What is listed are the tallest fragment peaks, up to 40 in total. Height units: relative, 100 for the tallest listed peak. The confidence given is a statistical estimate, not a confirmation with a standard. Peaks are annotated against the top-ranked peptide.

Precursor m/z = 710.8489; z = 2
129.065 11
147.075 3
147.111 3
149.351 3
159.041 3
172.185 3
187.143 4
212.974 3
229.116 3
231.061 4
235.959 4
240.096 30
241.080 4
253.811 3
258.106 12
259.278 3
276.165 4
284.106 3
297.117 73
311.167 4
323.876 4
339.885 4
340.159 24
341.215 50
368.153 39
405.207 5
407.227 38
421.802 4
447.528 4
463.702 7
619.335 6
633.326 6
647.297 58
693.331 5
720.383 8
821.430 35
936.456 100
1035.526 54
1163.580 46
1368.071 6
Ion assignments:
276.165	y2
405.207	y3
619.335	y5
720.383	y6
821.430	y7
936.456	y8
1035.526	y9
1163.580	y11
258.106	b2
240.096	b2-H2O
241.080	b2-NH3
297.117	b3-H2O
368.153	b4-H2O
129.065	internal GA
Suggested sequence: EQGAVDTTTLETR [near certain, 99%]
Formula: C57H97N17O25
Precursor error: -0.6 ppm
Share of listed intensity explained: 62%
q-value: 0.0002

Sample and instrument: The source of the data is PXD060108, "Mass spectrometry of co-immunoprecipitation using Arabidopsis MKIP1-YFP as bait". The biological material was derived from Arabidopsis thaliana. Sample conditions: strain: Col-0; extract: anti-YFP co-immunoprecipitate. Protease for the digest: trypsin. Instrument used: Q Exactive. The peak lists were processed by MaxQuant, which moves fragments of known charge to their 1+ m/z.